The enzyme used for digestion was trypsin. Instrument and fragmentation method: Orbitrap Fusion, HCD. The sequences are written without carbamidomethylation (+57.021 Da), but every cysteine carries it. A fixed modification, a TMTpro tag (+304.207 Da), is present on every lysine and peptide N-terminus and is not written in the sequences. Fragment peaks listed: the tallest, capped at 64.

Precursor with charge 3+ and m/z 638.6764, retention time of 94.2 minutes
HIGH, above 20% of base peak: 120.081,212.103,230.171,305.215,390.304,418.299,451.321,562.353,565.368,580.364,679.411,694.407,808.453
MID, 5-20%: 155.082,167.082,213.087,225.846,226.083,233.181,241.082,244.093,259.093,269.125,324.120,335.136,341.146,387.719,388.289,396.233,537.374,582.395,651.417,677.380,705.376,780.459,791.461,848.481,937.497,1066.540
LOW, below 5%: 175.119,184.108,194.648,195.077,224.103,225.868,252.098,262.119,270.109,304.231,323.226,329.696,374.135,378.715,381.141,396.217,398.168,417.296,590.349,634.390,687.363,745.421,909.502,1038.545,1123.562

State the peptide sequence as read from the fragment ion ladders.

Given a precursor m/z of 638.6764 and a charge of 3+, the neutral mass equals 1913.007 Da.

The y series is read from the C-terminus and starts from water plus a proton (19.018):
y1 451.321: +432.303 = K(+304.21)
y2 580.364: +129.043 = E
y3 694.407: +114.043 = N
y4 791.461: +97.054 = P
y5 848.481: +57.020 = G
Intact peptide (MH+) less the final y ion: 1065.53 = an unassigned stretch

Beginning at a proton (1.007), read the b ions from the N-terminus:
b1 418.299: +417.292 = L/I with the terminal +304.21
b2 565.368: +147.069 = F
b3 679.411: +114.043 = N
b4 808.453: +129.042 = E
b5 937.497: +129.044 = E
b6 1066.540: +129.043 = E
b7 1123.562: +57.022 = G

Calculated mass 1913.003 Da; matched peptide LFNEEEGPNEK. The masses do not tell L from I, so that choice is not read from the ladders.

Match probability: 0.99
Peak labels:
120.081 Imm-F
155.082 int(GP)
184.108 int(PN-CO)
212.103 int(PN)
226.083 int(NE-H2O)
241.082 int(EE-H2O)
244.093 int(NE)
259.093 int(EE)
262.119 int(FN)
269.125 int(GPN)
305.215 intact tag
341.146 int(PNE)
387.719 y4-NH3²⁺
390.304 a1
396.233 y4²⁺
398.168 int(EGPN)
418.299 b1
451.321 y1
537.374 a2
562.353 y2-H2O
565.368 b2
580.364 y2
651.417 a3
677.380 y3-NH3
679.411 b3
694.407 y3
780.459 a4
791.461 y4
808.453 b4
848.481 y5
909.502 a5
937.497 b5
1038.545 a6
1066.540 b6
1123.562 b7